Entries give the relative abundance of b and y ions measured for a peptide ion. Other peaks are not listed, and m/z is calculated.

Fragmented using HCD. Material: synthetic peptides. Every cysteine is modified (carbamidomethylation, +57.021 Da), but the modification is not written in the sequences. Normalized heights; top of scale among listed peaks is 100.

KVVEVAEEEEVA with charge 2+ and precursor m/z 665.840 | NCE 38
189.12 : 100 = y2, 228.17 : 14 = b2, 327.24 : 43 = b3, 456.28 : 50 = b4, 555.35 : 93 = b5
626.39 : 79 = b6, 755.43 : 83 = b7, 884.47 : 98 = b8, 1013.51 : 95 = b9, 1142.56 : 57 = b10

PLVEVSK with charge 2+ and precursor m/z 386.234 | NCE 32
147.11 : 34 = y1, 211.14 : 66 = b2, 234.14 : 100 = y2, 310.21 : 19 = b3, 333.21 : 61 = y3
439.26 : 29 = b4, 462.26 : 39 = y4, 538.32 : 4 = b5, 561.32 : 91 = y5, 674.41 : 71 = y6

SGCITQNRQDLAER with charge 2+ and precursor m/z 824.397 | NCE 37
175.12 : 82 = y1, 304.16 : 11 = y2, 305.09 : 90 = b3, 375.20 : 10 = y3, 418.18 : 9 = b4
488.28 : 100 = y4, 519.22 : 10 = b5, 603.31 : 12 = y5, 731.37 : 15 = y6, 780.88 : 4 = y13++
917.43 : 7 = b8, 1045.48 : 7 = b9, 1160.51 : 79 = b10, 1273.60 : 13 = b11, 1344.63 : 10 = b12
1473.68 : 18 = b13

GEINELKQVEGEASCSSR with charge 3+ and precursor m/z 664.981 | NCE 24
187.07 : 29 = b2, 509.21 : 29 = y4, 596.25 : 86 = y5, 599.31 : 14 = b11++, 656.33 : 71 = b6
663.83 : 14 = b12++, 667.28 : 86 = y6, 669.31 : 29 = y12++, 725.85 : 29 = y13++, 790.37 : 29 = y14++
796.33 : 14 = y7, 847.39 : 71 = y15++, 853.35 : 100 = y8, 903.94 : 29 = y16++, 912.48 : 29 = b8
982.39 : 43 = y9, 1011.55 : 14 = b9

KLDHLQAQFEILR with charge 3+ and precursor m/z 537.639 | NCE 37
175.12 : 47 = y1, 242.19 : 3 = b2, 288.20 : 20 = y2, 304.18 : 11 = b5++, 339.20 : 2 = y5++
357.21 : 2 = b3, 368.21 : 15 = b6++, 401.29 : 48 = y3, 403.73 : 19 = b7++, 494.27 : 39 = b4
530.33 : 60 = y4, 607.36 : 27 = b5, 627.85 : 3 = y10++, 677.40 : 100 = y5, 735.41 : 8 = b6
805.46 : 28 = y6, 806.45 : 26 = b7, 876.49 : 51 = y7, 934.51 : 2 = b8, 1004.55 : 23 = y8
1117.64 : 8 = y9

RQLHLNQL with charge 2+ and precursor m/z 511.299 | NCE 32
132.10 : 4 = y1, 260.16 : 10 = y2, 268.16 : 43 = b4++, 285.17 : 7 = b2, 324.70 : 28 = b5++
374.20 : 9 = y3, 381.72 : 100 = b6++, 398.25 : 23 = b3, 445.75 : 65 = b7++, 487.29 : 2 = y4
535.31 : 97 = b4, 624.35 : 6 = y5, 648.39 : 53 = b5, 762.44 : 45 = b6, 890.50 : 3 = b7

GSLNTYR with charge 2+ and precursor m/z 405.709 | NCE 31
145.06 : 10 = b2, 175.12 : 18 = y1, 338.18 : 12 = y2, 439.23 : 34 = y3, 553.27 : 100 = y4
666.36 : 29 = y5

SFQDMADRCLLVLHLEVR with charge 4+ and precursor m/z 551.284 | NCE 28
175.12 : 3 = y1, 235.11 : 20 = b2, 274.19 : 11 = y2, 327.19 : 14 = y5++, 383.73 : 8 = y6++
403.23 : 4 = y3, 433.27 : 5 = y7++, 469.95 : 3 = y11+++, 489.81 : 4 = y8++, 508.29 : 3 = y12+++
516.31 : 14 = y4, 531.97 : 7 = y13+++, 575.65 : 18 = y14+++, 613.99 : 55 = y15+++, 653.37 : 24 = y5
656.68 : 100 = y16+++, 704.42 : 3 = y11++, 705.70 : 5 = y17+++, 718.84 : 1 = b12++, 766.46 : 13 = y6
797.45 : 3 = y13++, 862.97 : 3 = y14++, 865.53 : 8 = y7, 920.48 : 4 = y15++